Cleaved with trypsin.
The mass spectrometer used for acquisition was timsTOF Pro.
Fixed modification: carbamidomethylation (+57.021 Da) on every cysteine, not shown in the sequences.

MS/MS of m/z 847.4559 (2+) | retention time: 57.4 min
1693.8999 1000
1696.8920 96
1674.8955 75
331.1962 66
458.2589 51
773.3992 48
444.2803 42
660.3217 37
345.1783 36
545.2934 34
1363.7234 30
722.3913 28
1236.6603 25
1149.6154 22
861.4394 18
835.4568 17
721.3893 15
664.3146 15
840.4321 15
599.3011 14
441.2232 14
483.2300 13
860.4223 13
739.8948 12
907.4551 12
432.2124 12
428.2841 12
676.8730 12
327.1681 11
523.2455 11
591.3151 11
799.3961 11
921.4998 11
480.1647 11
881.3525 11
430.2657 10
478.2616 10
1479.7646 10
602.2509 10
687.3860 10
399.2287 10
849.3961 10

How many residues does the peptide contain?
The peptide is 15 residues long.

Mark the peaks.
331.1962 [y3], 444.2803 [y4], 721.3893 [y6], 921.4998 [y8], 1149.6154 [y10], 1236.6603 [y11], 739.8948 [y13²⁺], 345.1783 [b3], 458.2589 [b4], 545.2934 [b5], 660.3217 [b6], 773.3992 [b7], 860.4223 [b8], 1363.7234 [b12], 327.1681 [b3-H2O], 478.2616 [b9-H2O²⁺], 430.2657 [a4], 1693.8999 [precursor]

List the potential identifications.
SKEISDLSIYNLPSK, probability 99%

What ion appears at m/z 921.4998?
The signal at m/z 921.4998 is annotated y8: the last 8 residues (SIYNLPSK), charge 1+.

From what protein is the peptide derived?
Protein SCO1/2 (SAMN05444388_105162, A0A1M5NXQ7), residues 31 to 45.